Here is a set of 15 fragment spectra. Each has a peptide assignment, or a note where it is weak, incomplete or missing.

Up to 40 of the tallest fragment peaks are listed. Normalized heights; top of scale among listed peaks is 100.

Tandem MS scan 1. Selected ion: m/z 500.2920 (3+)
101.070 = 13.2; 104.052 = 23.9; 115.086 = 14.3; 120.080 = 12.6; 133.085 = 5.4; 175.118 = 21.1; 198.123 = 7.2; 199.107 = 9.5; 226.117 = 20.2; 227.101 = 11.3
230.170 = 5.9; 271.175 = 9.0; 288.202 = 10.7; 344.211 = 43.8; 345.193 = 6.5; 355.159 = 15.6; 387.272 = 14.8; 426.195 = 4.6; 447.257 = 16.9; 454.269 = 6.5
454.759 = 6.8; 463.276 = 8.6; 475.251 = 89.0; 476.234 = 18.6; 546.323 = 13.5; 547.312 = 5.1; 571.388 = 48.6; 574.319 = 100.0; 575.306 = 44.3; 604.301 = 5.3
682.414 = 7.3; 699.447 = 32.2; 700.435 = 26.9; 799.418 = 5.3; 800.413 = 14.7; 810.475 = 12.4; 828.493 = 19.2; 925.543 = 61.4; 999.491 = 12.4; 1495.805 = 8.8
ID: [TMT6plex]-NMVPQ[Deamidated]QALVIR
Confidence: highly likely
Formula: C63[13C]4H116N17[15N]O18S; Share of listed intensity explained: 74%
Marked peaks: y1 (175.118), y2 (288.202), y3 (387.272), y5 (571.388), y6 (699.447), y7 (828.493), y8 (925.543), y8^2 (463.276), b1 (344.211), b2 (475.251), b3 (574.319), b5 (800.413), y2-NH3 (271.175), y6-NH3 (682.414), y8-NH3^2 (454.759), a2 (447.257), a3 (546.323), int PQ[Deamidated]-CO (199.107), int PQ[Deamidated] (227.101), int PQ[Deamidated]Q (355.159), int PQ[Deamidated]QA (426.195), immonium Q (101.070), immonium M (104.052), whole tag (230.170)

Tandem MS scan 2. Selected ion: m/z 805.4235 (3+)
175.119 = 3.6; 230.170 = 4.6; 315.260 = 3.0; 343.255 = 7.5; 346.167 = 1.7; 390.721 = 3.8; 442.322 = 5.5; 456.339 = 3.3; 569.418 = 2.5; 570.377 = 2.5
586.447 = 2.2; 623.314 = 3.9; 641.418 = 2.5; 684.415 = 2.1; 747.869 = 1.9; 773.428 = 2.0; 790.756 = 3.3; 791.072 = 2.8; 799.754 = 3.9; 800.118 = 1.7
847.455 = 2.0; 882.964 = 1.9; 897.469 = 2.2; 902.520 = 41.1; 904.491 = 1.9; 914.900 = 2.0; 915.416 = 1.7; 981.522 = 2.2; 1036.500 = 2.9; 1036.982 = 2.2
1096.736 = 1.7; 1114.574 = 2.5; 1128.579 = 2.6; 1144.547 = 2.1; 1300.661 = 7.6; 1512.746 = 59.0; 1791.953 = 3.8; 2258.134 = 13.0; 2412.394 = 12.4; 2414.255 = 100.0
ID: [TMT6plex]-LILW[Dioxidation]DPDRYGTTVPYTSR
Confidence: about even
Marked peaks: y1 (175.119), y5 (623.314), y10 (1144.547), y11 (1300.661), y13 (1512.746), y17^2 (1036.500), b1 (343.255), b2 (456.339), b3 (569.418), b5 (902.520), b13 (1791.953), y3-NH3 (346.167), y13-H2O^2 (747.869), y15-NH3^2 (914.900), a1 (315.260), precursor-NH3^3 (799.754), precursor (2414.255), whole tag (230.170)

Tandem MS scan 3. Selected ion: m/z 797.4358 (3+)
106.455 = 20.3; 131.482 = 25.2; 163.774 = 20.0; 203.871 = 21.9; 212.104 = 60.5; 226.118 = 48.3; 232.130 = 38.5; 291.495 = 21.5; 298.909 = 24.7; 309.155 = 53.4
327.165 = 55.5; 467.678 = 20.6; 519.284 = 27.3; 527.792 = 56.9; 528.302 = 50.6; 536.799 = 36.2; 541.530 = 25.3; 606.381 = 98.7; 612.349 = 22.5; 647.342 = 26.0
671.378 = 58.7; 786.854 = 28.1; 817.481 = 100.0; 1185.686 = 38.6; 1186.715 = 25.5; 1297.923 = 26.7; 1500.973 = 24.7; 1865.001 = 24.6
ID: K[TMT6plex]FTPNPSAIFQTSAPQTLNV
Confidence: about even
Close rivals: [TMT6plex]-KFTPNPSAIFQTSAPQTLNV [less likely]
The peaks do not settle the modification site.
Organism: Mus musculus
Marked peaks for the leading candidate: y2 (232.130), y6 (671.378), b3 (606.381), b5 (817.481), b8^2 (536.799), b9 (1185.686), b8-H2O^2 (527.792), int PNP (309.155), int PQT (327.165)

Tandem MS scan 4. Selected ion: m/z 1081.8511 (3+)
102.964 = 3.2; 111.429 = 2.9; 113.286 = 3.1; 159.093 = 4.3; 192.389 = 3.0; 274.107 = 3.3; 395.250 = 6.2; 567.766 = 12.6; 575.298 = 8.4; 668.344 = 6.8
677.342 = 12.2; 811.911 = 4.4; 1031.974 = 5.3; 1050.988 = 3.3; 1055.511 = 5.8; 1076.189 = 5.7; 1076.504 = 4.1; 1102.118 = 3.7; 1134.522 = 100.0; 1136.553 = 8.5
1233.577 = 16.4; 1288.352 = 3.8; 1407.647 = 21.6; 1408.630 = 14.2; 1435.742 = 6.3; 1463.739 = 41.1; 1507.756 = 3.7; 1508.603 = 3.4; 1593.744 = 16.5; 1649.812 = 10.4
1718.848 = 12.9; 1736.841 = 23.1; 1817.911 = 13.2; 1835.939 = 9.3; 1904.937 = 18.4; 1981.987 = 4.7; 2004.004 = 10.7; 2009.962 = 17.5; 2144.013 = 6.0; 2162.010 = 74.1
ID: [TMT6plex]-K[TMT6plex]SDC[Propionamide]GEWQWSVC[Propionamide]VPTSGDC[Propionamide]GLGTR as its M+1 isotope
Confidence: highly likely
Formula: C132[13C]8H218N36[15N]2O44S3; Share of listed intensity explained: 63%
Marked peaks: y6 (677.342), y11 (1134.522), y11^2 (567.766), y12 (1233.577), y13 (1407.647), y15 (1593.744), b3^2 (395.250), b6^2 (575.298), b7^2 (668.344), b8 (1463.739), b9 (1649.812), b10 (1736.841), b11 (1835.939), b12 (2009.962), b10-H2O (1718.848), b11-H2O (1817.911), a8 (1435.742), immonium W (159.093)

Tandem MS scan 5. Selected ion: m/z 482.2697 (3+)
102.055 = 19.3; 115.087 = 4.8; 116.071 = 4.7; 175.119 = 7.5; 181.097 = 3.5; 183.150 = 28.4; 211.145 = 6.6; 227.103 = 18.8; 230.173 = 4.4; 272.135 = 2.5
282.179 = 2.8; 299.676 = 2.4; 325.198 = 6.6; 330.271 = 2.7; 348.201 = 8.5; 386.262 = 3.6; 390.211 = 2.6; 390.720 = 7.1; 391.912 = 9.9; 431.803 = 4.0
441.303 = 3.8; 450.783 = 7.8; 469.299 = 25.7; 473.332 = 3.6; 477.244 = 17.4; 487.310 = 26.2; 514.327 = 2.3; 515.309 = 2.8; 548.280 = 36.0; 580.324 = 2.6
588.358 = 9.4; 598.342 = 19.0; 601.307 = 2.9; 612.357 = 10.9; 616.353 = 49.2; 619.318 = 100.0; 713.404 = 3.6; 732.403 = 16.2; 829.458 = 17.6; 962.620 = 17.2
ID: EK[TMT6plex]EPIAASTNR
Confidence: almost certain
Formula: C58[13C]4H106N17[15N]O21; Share of listed intensity explained: 81%; Organism: Mus musculus
Marked peaks: y1 (175.119), y3 (390.211), y4 (477.244), y5 (548.280), y6 (619.318), y7 (732.403), y8 (829.458), b2 (487.310), b3 (616.353), b4 (713.404), y2-NH3 (272.135), y6-H2O (601.307), b2-H2O (469.299), b3-H2O (598.342), b3-H2O^2 (299.676), b4-H2O^2 (348.201), a1 (102.055), a3 (588.358), int PI-CO (183.150), int PI (211.145), int EP (227.103), whole tag (230.173)

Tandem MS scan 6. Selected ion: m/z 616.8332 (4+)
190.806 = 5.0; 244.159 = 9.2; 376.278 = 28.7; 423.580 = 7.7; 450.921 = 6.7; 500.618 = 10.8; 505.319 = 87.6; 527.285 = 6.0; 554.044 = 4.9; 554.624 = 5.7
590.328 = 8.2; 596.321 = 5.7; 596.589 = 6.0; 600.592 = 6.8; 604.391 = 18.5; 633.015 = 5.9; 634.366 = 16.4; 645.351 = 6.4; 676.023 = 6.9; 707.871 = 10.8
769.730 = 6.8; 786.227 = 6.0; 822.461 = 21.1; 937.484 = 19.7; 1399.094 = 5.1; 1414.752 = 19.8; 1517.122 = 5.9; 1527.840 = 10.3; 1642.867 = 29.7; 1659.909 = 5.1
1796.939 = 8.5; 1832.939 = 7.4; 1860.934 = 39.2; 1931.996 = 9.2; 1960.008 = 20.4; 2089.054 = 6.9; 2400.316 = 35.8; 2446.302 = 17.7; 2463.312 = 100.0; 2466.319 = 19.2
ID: [TMT6plex]-RK[TMT6plex]EEEHM[Oxidation]IDW[Dioxidation]VEK[TMT6plex]
Confidence: highly likely
Formula: C99[13C]12H177N24[15N]3O33S; Share of listed intensity explained: 52%; Organism: Mus musculus
Marked peaks: y1 (376.278), y2 (505.319), y3 (604.391), y4 (822.461), y5 (937.484), b6^2 (634.366), b7 (1414.752), b8 (1527.840), b9 (1642.867), b10 (1860.934), b11 (1960.008), b12 (2089.054), y2-H2O^2 (244.159), b10-CH4SO (1796.939), a10 (1832.939)

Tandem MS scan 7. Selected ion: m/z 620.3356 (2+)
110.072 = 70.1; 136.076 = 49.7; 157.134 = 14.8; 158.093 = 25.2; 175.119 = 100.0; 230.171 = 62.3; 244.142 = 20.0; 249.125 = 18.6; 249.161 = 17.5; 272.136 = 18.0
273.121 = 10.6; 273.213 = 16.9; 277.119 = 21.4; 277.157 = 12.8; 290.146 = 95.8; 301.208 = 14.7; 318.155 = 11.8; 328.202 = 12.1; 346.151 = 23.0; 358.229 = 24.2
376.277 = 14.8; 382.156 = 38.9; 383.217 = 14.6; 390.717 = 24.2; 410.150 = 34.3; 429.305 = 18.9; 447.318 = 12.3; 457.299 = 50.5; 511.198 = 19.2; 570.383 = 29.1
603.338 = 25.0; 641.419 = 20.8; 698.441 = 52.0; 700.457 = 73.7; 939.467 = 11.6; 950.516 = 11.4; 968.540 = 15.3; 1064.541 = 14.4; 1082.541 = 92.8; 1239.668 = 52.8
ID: [TMT6plex]-AGVLAGHDN[Deamidated]R
Confidence: almost certain
Formula: C49[13C]4H87N16[15N]O17; Share of listed intensity explained: 53%
Marked peaks: y1 (175.119), y2 (290.146), y9 (939.467), b1 (301.208), b2 (358.229), b3 (457.299), b4 (570.383), b5 (641.419), b6 (698.441), y1-NH3 (158.093), y2-H2O (272.136), y2-NH3 (273.121), a1 (273.213), a3 (429.305), precursor (1239.668), immonium H (110.072), whole tag (230.171)

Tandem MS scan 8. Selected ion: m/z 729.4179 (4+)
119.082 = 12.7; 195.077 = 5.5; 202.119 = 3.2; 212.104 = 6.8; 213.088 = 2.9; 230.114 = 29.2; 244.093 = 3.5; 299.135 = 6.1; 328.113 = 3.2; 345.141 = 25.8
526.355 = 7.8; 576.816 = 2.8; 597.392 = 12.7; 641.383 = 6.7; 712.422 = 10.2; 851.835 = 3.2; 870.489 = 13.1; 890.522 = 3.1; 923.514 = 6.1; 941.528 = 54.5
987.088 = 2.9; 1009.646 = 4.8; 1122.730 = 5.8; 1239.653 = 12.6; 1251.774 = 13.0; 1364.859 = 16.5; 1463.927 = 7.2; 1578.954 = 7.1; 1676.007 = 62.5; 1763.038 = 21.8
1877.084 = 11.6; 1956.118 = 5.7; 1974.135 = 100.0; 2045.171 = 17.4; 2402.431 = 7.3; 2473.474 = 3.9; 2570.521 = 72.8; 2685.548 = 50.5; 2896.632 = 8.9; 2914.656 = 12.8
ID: TQDPAK[TMT6plex]APNSPDVLEIEFK[TMT6plex]K[TMT6plex]
Confidence: almost certain
Formula: C123[13C]12H219N28[15N]3O39; Share of listed intensity explained: 93%; Organism: Mus musculus
Marked peaks: y4 (1009.646), y5 (1122.730), y6 (1251.774), y7 (1364.859), y8 (1463.927), y9 (1578.954), y10 (1676.007), y11 (1763.038), y12 (1877.084), y13 (1974.135), y14 (2045.171), y15 (2402.431), y16 (2473.474), y17 (2570.521), y18 (2685.548), b2 (230.114), b3 (345.141), b6 (870.489), b7 (941.528), b9^2 (576.816), b10 (1239.653), y13-H2O (1956.118), b2-H2O (212.104), b2-NH3 (213.088), b3-NH3 (328.113), b7-H2O (923.514), a2 (202.119), precursor (2914.656), int QD (244.093), int PNS (299.135), int PAK[TMT6plex] (526.355), int PAK[TMT6plex]A (597.392), int DPAK[TMT6plex] (641.383)

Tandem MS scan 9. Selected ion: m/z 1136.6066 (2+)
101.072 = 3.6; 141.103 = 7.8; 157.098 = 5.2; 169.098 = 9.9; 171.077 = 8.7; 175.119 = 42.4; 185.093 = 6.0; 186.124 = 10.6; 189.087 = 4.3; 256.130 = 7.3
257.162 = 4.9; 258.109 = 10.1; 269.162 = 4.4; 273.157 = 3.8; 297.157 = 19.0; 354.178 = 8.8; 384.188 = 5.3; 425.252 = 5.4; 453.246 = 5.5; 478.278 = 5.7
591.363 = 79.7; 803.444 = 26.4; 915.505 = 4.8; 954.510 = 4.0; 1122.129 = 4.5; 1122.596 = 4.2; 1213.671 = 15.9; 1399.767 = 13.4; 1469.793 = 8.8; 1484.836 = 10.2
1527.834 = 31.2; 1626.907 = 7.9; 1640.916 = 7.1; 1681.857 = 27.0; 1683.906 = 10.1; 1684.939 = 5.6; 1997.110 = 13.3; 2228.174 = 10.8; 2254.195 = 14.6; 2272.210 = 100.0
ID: TSSPAQGVGASVSALRPDLGFVR
Confidence: highly likely
Formula: C98H162N30O32; Share of listed intensity explained: 81%; Organism: Mus musculus
Marked peaks: y1 (175.119), y4 (478.278), y5 (591.363), y7 (803.444), y20 (1997.110), b2 (189.087), b18 (1681.857), y2-NH3 (257.162), y11-NH3 (1213.671), y13-NH3 (1399.767), y15-NH3 (1527.834), y16-NH3 (1626.907), b2-H2O (171.077), b3-H2O (258.109), precursor (2272.210), int PA-CO (141.103), int GV (157.098), int PA (169.098), int SP (185.093), int SPA (256.130), int PAQ (297.157), int PAQG (354.178), int SPAQ (384.188), int PAQGV (453.246), immonium Q (101.072)

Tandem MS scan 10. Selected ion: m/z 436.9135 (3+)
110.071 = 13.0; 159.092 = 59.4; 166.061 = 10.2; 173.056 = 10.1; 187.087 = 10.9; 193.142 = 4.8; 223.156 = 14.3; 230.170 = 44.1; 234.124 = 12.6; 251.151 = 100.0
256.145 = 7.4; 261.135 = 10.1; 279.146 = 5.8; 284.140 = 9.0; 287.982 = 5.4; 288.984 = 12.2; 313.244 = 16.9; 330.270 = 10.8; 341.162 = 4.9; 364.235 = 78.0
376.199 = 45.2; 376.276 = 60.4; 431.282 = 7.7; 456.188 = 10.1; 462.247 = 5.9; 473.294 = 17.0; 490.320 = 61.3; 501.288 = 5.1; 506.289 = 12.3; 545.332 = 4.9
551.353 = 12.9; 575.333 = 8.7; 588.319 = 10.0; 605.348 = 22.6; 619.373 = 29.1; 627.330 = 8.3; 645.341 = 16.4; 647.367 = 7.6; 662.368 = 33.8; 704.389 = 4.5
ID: LHIPWGDNK[TMT6plex]
Confidence: almost certain
Formula: C58[13C]4H94N15[15N]O15; Share of listed intensity explained: 74%; Organism: Mus musculus
Marked peaks: y1 (376.276), y2 (490.320), y3 (605.348), y4 (662.368), b2 (251.151), b3 (364.235), b5 (647.367), b6 (704.389), y2-NH3 (473.294), y3-NH3 (588.319), y4-NH3 (645.341), a2 (223.156), a5 (619.373), int GD (173.056), int PW-CO (256.145), int PW (284.140), int PWG (341.162), int PWGD (456.188), immonium H (110.071), immonium W (159.092), whole tag (230.170)

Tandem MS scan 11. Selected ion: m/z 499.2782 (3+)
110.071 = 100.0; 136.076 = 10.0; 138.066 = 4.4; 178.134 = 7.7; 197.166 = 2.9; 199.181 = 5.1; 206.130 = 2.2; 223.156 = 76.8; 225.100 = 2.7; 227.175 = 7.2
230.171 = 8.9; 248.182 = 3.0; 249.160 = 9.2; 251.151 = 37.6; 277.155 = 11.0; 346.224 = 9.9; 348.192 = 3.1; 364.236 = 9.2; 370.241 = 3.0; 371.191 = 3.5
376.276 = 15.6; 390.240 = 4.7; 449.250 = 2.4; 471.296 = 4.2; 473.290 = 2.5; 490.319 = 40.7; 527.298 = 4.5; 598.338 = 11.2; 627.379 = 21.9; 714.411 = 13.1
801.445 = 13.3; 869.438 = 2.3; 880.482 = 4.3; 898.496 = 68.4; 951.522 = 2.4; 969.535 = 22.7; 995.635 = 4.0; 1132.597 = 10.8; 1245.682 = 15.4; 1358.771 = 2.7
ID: HIIYAPSSHNK[TMT6plex]
Confidence: almost certain
Formula: C65[13C]4H107N18[15N]O18; Share of listed intensity explained: 93%; Organism: Mus musculus
Marked peaks: y1 (376.276), y2 (490.319), y3 (627.379), y4 (714.411), y5 (801.445), y6 (898.496), y7 (969.535), y8 (1132.597), y9 (1245.682), y10 (1358.771), b2 (251.151), b3 (364.236), b4 (527.298), b5 (598.338), y2-NH3 (473.290), y6-H2O (880.482), y7-H2O (951.522), b3-H2O (346.224), a2 (223.156), int II-CO (199.181), int SH (225.100), int II (227.175), int IY-CO (249.160), int IY (277.155), int IYA (348.192), int IIY (390.240), immonium H (110.071), immonium Y (136.076), whole tag (230.171)

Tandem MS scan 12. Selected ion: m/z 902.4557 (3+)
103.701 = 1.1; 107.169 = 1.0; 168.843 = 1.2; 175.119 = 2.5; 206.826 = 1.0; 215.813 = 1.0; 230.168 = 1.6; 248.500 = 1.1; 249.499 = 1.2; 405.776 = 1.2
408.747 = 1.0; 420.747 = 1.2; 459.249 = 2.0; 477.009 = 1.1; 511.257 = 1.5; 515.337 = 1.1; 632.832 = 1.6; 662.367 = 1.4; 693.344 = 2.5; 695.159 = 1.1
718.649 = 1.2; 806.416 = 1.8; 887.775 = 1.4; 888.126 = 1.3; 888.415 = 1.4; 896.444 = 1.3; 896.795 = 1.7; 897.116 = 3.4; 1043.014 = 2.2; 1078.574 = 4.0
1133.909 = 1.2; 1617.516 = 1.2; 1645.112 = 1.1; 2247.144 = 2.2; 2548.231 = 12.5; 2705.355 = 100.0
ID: [TMT6plex]-NN[Deamidated]YALNTAATYAEPYRPVQYR
Confidence: about even
Close rivals: [TMT6plex]-N[Deamidated]NYALNTAATYAEPYRPVQYR [less likely]
The peaks do not settle the modification site.
Organism: Mus musculus
Marked peaks for the leading candidate: y1 (175.119), y5 (662.367), y8 (1078.574), y19 (2247.144), b2 (459.249), b4 (693.344), b5 (806.416), precursor-H2O^3 (896.444), precursor-NH3^3 (896.795), precursor (2705.355)

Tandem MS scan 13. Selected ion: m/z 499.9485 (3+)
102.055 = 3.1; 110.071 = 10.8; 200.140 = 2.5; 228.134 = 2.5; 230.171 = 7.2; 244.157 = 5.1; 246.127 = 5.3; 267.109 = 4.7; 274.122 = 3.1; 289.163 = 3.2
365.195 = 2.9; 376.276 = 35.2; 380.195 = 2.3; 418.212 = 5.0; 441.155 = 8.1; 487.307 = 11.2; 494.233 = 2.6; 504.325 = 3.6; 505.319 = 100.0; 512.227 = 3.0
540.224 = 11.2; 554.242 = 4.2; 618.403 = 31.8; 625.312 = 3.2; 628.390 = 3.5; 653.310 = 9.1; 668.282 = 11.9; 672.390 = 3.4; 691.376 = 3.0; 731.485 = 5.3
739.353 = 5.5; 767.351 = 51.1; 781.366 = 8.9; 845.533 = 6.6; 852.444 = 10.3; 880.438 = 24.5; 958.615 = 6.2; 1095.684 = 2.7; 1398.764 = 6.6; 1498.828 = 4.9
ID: VC[Propionamide]EHLNLLEK[TMT6plex]
Confidence: almost certain
Formula: C63[13C]4H113N16[15N]O19S; Share of listed intensity explained: 90%
Marked peaks: y1 (376.276), y2 (505.319), y3 (618.403), y4 (731.485), y5 (845.533), y6 (958.615), y7 (1095.684), y9 (1398.764), b2 (274.122), b4 (540.224), b5 (653.310), b6 (767.351), b7 (880.438), y2-H2O (487.307), y2-H2O^2 (244.157), y9-NH3^2 (691.376), a2 (246.127), a4 (512.227), a5 (625.312), a6 (739.353), a7 (852.444), int LN-CO (200.140), int LN (228.134), int EH (267.109), int HLN (365.195), int EHL (380.195), int C[Propionamide]EH (441.155), int EHLN (494.233), int C[Propionamide]EHL (554.242), immonium E (102.055), immonium H (110.071), whole tag (230.171)

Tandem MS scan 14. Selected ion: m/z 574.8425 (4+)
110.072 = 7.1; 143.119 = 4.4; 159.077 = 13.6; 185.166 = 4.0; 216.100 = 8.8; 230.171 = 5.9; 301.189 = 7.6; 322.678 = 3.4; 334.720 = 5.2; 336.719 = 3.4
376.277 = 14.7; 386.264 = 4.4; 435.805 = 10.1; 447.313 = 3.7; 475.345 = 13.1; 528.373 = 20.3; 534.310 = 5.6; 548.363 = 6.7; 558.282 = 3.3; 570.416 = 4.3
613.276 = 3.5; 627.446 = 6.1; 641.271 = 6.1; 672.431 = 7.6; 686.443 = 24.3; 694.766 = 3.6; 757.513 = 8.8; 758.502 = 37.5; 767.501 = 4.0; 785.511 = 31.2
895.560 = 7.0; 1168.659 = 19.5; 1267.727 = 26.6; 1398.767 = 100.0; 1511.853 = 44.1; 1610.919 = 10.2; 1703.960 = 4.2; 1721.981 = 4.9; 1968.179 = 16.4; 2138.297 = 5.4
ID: SAGIK[TMT6plex]VIMVTGDHPITAK[TMT6plex]
Confidence: almost certain
Formula: C97[13C]8H180N24[15N]2O28S; Share of listed intensity explained: 83%
Marked peaks: y1 (376.277), y2 (447.313), y3 (548.363), y5 (758.502), y6 (895.560), y8^2 (534.310), y9 (1168.659), y10 (1267.727), y11 (1398.767), y12 (1511.853), y13 (1610.919), y14 (1968.179), y16 (2138.297), b2 (159.077), b3 (216.100), b5 (686.443), b6 (785.511), b5-H2O^2 (334.720), b6-H2O (767.501), a6 (757.513), int GIK[TMT6plex] (528.373), int GIK[TMT6plex]V (627.446), immonium H (110.072), whole tag (230.171)

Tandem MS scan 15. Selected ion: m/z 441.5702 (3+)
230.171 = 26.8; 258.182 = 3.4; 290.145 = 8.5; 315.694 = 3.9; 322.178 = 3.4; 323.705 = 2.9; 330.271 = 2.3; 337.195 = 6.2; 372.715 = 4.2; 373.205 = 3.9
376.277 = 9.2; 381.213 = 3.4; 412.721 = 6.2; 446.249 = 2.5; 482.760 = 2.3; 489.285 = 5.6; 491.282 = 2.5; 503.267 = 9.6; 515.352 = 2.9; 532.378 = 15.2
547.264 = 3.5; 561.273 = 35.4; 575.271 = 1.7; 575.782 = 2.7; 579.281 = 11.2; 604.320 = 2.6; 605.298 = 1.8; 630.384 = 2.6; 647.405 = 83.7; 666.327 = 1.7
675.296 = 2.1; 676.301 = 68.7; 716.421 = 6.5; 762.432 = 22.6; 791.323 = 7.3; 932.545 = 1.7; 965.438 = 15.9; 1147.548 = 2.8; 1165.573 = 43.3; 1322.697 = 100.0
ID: [TMT6plex]-ESDN[Deamidated]DRK[TMT6plex]
Confidence: almost certain
Formula: C48[13C]8H93N13[15N]2O21; Share of listed intensity explained: 72%; Organism: Mus musculus
Marked peaks: y1 (376.277), y2 (532.378), y3 (647.405), y4 (762.432), b2 (446.249), b3 (561.273), b4 (676.301), b5 (791.323), y2-NH3 (515.352), y2-NH3^2 (258.182), y3-NH3 (630.384), y3-NH3^2 (315.694), y4-H2O^2 (372.715), y4-NH3^2 (373.205), precursor (1322.697), whole tag (230.171)

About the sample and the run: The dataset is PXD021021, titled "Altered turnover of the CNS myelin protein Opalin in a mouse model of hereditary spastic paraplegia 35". Source organism: Mus musculus. The proteins had been digested by trypsin. Instrument | LTQ Orbitrap Velos. Where isotope peaks gave a fragment's charge, it was converted to its singly charged m/z.